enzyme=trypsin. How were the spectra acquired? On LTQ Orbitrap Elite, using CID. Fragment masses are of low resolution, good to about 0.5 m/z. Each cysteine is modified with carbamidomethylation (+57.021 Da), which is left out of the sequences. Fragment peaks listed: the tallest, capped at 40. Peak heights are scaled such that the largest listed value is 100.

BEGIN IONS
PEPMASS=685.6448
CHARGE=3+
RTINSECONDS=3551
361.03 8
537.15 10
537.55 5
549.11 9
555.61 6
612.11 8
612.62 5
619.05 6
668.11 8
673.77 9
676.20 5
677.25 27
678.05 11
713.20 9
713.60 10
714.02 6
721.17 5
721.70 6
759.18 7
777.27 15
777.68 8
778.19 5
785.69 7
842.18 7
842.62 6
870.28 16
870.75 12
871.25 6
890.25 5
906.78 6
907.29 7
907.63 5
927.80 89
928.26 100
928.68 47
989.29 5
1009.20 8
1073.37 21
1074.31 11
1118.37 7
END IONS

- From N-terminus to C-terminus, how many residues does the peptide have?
  19 amino acid residues.

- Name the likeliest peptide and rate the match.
  SIDGEQAMLTDGSHFAGYR, very high, 99%

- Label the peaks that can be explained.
  y17^2 = 928.26, y16^2 = 870.28, y14^2 = 777.27, y13^2 = 713.60, y15^2 = 842.18, y17^3 = 619.05, y11^2 = 612.62